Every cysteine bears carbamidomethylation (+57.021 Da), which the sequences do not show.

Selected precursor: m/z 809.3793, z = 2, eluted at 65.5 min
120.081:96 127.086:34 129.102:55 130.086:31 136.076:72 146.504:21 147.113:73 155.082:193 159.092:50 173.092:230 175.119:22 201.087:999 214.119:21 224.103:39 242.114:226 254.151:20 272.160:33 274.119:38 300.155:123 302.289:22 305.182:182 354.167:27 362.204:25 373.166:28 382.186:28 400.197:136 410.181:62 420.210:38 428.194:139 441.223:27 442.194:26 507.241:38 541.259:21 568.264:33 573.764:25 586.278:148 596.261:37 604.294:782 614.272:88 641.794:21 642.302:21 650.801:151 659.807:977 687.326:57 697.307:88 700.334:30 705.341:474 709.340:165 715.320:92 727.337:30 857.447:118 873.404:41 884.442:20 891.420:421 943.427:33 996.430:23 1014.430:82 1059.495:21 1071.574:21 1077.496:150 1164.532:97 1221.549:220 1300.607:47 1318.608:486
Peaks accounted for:
* 201.087 = b2+
* 659.807 = y12++
* 604.294 = y6+
* 1318.608 = y12+
* 705.341 = y7+
* 891.420 = y8+
* 173.092 = a2+
* 242.114 = int. PGS
* 1221.549 = y11+
* 155.082 = int. PG
* 305.182 = y3+
* 709.340 = y13++
* 650.801 = y12-H2O++
* 1077.496 = y9+
* 586.278 = y6-H2O+
* 428.194 = int. PGSW
* 300.155 = b3+
* 1164.532 = y10+
* 715.320 = int. PGSWWT
* 614.272 = int. PGSWW
* 147.113 = y1+
* 687.326 = y7-H2O+
* 129.102 = y1-H2O+
* 159.092 = immonium W
* 1300.607 = y12-H2O+
* 873.404 = y8-H2O+
* 224.103 = int. PGS-H2O
* 507.241 = y5+
* 274.119 = int. SW
* 420.210 = y4+
* 127.086 = int. PG-CO
* 272.160 = a3+
* 130.086 = y1-NH3+
* 700.334 = y13-H2O++
* 727.337 = b7+
* 373.166 = int. WW
* 573.764 = y10-H2O++
* 1059.495 = y9-H2O+
* 541.259 = b6+
* 254.151 = int. VPG
Interpretation: AEVPGSWWTPSDGTK, probability 99%
Mods: none; Calculated mass: 1616.7471 Da; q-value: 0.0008; Species: Ectocarpus siliculosus; Observed mass: 1616.744 Da; Order taken from the database: A1-E2, G13-T14

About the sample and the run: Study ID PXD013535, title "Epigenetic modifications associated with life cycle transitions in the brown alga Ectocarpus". Biological source: Ectocarpus siliculosus. Conditions of this sample: strain: Ec32; material: histones from isolated nuclei; extract: acid-extracted histones, SDS-PAGE gel band, protease digest. For digestion, trypsin was used. Fragment spectra were generated by HCD and measured on Q Exactive HF-X.